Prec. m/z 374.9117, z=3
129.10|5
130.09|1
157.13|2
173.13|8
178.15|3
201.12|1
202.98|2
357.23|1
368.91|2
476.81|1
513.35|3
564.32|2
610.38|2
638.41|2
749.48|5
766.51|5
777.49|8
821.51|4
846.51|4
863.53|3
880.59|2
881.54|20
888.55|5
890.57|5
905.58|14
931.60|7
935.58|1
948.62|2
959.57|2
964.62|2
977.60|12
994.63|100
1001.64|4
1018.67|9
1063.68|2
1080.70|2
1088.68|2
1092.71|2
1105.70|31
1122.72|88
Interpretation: SLRPRPRLK
Conf.: confident
Modifications: none | Calculated monoisotopic mass: 1121.7145 Da | Mass error: -1.1 ppm | Matched intensity: 40% | Cleavages seen: 4 of 8 | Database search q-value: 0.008 | Protein: Zinc finger protein 212 (ZNF212, Q9UDV6) | Precursor neutral mass: 1121.713 Da | Order not fixed by the main ion series: S1-L2, P4-R5, P6-R7, L8-K9
Matched peaks: 513.35 [y4], 766.51 [y6], 201.12 [b2], 357.23 [b3], 610.38 [b5], 863.53 [b7], 129.10 [y1-18], 130.09 [y1-17], 749.48 [y6-17], 905.58 [y7-17], 1018.67 [y8-17], 846.51 [b7-17], 173.13 [a2], 368.91 [precursor-18^3], 1122.72 [precursor]

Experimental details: Origin (species): Homo sapiens. Experimental condition: strain: ECN90 beta-cell line; material: pancreatic beta cells; treatment: interferon-alpha; fraction: even HPLC fractions pool. Note that the peptides were measured with no protease digestion. Note that the instrument was Q Exactive HF.